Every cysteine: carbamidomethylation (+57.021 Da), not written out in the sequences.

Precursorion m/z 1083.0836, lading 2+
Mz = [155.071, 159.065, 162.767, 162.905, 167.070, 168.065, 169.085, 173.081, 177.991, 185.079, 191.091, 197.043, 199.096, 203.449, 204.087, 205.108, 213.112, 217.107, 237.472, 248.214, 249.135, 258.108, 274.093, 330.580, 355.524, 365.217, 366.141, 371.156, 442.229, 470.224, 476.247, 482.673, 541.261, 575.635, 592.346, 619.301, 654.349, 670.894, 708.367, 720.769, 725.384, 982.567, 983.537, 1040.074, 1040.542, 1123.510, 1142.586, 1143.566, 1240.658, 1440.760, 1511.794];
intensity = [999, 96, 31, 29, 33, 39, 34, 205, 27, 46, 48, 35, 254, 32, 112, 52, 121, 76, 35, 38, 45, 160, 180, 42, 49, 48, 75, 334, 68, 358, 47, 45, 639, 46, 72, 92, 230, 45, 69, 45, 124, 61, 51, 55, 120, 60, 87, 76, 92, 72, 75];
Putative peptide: [Acetyl]-AAADVALASLVTGLYDVQAFK
Est. probability: 99%
Could also be: -
Modified residues: acetylation on the N-terminus | Chemical formula: C99H157N23O31 | Monoisotopic mass: 2164.1416 Da | Backbone bonds with an ion: 9 of 20 | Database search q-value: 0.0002 | Measured neutral mass: 2164.153 Da | Residues the ladder does not order: A1-D4, S9-L10, V11-T12, G13-D16, V17-Q18, A19-K21
Peaks accounted for:
541.261,b6
470.224,b5
371.156,b4
654.349,b7
258.108,int. AAD
725.384,b8
1040.542,y9
1240.658,y11
1511.794,y14
592.346,y5
1440.760,y13
442.229,a5
365.217,y3
476.247,y4-NH3

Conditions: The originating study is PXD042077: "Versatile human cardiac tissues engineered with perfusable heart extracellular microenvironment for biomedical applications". organism=Sus scrofa domesticus. Conditions of this sample: material: decellularized heart extracellular matrix hydrogel. Cleavage enzyme: trypsin. Note that the data were acquired on Q Exactive HF with HCD fragmentation.